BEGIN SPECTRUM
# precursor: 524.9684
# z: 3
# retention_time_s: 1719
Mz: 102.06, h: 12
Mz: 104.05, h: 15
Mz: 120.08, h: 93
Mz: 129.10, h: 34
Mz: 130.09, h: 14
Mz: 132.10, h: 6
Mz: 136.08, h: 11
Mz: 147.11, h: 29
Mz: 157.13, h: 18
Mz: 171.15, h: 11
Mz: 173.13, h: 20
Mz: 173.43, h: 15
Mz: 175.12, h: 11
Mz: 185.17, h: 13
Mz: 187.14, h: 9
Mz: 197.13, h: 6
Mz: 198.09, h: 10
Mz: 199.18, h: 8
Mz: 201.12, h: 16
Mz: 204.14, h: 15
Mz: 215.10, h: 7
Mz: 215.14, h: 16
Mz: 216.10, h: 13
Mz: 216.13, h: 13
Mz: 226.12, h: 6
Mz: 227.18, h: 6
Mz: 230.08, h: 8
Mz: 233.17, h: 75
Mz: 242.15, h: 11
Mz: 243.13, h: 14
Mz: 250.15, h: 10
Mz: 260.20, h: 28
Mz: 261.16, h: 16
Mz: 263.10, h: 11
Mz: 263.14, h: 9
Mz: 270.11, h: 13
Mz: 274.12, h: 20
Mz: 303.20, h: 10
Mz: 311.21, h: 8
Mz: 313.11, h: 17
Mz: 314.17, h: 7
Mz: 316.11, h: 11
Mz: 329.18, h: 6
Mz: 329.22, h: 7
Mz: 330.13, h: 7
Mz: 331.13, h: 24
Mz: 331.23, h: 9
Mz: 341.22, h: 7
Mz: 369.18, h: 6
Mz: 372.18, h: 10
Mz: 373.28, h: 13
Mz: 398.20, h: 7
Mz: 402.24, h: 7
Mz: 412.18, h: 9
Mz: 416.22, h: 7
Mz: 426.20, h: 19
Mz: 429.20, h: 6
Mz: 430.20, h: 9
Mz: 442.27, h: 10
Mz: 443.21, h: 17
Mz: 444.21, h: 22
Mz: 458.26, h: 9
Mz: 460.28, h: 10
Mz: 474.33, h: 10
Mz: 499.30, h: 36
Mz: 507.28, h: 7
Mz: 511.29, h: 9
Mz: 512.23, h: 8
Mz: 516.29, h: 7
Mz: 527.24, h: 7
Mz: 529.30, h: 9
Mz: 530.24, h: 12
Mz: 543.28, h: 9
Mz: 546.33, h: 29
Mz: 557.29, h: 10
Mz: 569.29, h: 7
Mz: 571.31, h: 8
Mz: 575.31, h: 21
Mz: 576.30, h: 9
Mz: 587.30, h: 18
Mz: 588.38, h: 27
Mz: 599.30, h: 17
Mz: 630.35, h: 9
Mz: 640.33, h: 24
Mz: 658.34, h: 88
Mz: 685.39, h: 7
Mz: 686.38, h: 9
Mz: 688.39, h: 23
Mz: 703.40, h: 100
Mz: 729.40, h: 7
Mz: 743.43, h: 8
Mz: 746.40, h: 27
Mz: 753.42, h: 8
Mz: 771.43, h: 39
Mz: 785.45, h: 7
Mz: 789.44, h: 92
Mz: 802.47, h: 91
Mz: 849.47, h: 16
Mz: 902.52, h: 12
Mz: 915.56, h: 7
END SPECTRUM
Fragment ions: y1 = 147.11 | y2 = 260.20 | y3 = 373.28 | y3++ = 187.14 | y4 = 474.33 | y5 = 588.38 | y6 = 703.40 | y7 = 802.47 | y8 = 915.56 | y13++ = 743.43 | b2 = 216.13 | b3 = 329.22 | b4 = 458.26 | b5 = 587.30 | b6 = 658.34 | b7 = 771.43 | y1-H2O = 129.10 | y1-NH3 = 130.09 | y6-H2O = 685.39 | y6-NH3 = 686.38 | y7-NH3 = 785.45 | b3-H2O = 311.21 | b5-H2O = 569.29 | b6-H2O = 640.33 | b7-H2O = 753.42 | a6 = 630.35 | int(DNT-H2O) = 313.11 | int(EAI) = 314.17 | int(NTL) = 329.18 | int(EEA) = 330.13 | int(DNT) = 331.13 | int(LEE) = 372.18 | int(VDNT) = 430.20 | int(NTLL) = 442.27 | int(LEEA) = 443.21 | int(DNTL) = 444.21 | imm(E) = 102.06
Proposed peptide: SKLEEAIVDNTLLK, probability 0.99
PTMs: none | Formula: C69H121N17O24 | Matched intensity: 44% | Measured neutral mass: 1571.883 Da

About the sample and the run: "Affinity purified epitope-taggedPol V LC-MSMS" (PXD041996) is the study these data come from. The sample was sourced from Arabidopsis thaliana. Sample conditions: strain: T87 cell line; material: cultured cells; genotype: stably expressing 3xFLAG-10xHis-NRPE1 and GFP; extract: anti-FLAG affinity purified Pol V complex; medium: JPL3 medium. Digested with trypsin. Tandem mass spectra were obtained on Q Exactive by means of HCD fragmentation.